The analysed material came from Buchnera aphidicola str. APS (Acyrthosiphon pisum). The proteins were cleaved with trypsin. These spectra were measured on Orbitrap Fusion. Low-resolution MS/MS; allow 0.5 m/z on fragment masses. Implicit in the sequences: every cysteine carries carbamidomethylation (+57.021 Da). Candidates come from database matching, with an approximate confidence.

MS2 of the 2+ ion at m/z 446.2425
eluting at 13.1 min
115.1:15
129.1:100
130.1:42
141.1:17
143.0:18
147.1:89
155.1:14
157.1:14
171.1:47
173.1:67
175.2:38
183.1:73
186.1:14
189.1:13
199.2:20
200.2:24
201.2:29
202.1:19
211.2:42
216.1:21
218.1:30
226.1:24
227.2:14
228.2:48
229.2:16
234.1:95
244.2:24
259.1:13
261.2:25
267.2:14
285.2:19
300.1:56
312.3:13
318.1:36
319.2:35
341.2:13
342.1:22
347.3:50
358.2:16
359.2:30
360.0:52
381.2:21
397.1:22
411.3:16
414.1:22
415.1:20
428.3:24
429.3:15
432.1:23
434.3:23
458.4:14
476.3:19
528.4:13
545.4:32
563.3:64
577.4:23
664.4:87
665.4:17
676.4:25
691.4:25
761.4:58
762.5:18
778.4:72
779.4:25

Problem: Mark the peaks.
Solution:
  147.1 y1 +K
  234.1 y2 +S
  347.3 y3 +I
  476.3 y4 +E
  577.4 y5 +T
  664.4 y6 +S
  778.4 y7 +N
  228.2 b2 +LN
  545.4 b5 +STE
  129.1 y1-18
  216.1 y2-18
  211.2 b2-17
  200.2 a2
  665.4 y6 13C
  779.4 y7 13C

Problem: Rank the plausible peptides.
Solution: {"LNSTEISK": "secure"}

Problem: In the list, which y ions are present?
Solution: y1, y2, y3, y4, y5, y6 and y7.

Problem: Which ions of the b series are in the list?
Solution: b2 and b5.

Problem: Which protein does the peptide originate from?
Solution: ATP synthase subunit alpha (atpA, P57122), residues 3 to 10.

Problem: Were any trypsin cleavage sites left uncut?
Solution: No missed sites.